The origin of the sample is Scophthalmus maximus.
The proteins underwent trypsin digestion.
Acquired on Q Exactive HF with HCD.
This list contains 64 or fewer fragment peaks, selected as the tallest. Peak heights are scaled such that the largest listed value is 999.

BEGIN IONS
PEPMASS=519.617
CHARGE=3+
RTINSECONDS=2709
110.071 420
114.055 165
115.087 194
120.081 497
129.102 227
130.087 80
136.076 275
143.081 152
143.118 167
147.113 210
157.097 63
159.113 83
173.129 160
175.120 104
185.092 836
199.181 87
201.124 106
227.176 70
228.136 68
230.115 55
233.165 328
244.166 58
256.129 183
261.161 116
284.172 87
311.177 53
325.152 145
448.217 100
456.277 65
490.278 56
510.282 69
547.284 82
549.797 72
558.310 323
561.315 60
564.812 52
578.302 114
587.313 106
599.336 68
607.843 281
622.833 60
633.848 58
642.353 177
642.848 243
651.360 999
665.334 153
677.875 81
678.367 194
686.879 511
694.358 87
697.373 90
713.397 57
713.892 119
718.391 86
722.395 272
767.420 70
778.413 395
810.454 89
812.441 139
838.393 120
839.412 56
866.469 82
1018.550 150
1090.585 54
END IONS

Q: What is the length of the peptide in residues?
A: Residues: 14.

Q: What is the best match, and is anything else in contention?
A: (+42.01)-AAASVFRPGLFNHK
Confidence: 99%
Lower-ranked matches: none close

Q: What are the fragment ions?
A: 110.071: H immonium; 114.055: b1; 115.087: internal AA-CO; 120.081: F immonium; 129.102: y1-H2O; 130.087: y1-NH3; 143.081: internal AA; 147.113: y1; 157.097: a2; 185.092: b2; 228.136: a3; 230.115: internal AAS; 233.165: internal LF-CO; 256.129: b3; 261.161: internal LF; 284.172: y2; 325.152: b4-H2O; 490.278: internal SVFR; 549.797: y9-NH3 2+; 558.310: y9 2+; 599.336: y10-NH3 2+; 607.843: y10 2+; 642.353: y11-H2O 2+; 642.848: y11-NH3 2+; 651.360: y11 2+; 677.875: y12-H2O 2+; 678.367: y12-NH3 2+; 686.879: y12 2+; 713.397: y13-H2O 2+; 722.395: y13 2+; 812.441: y7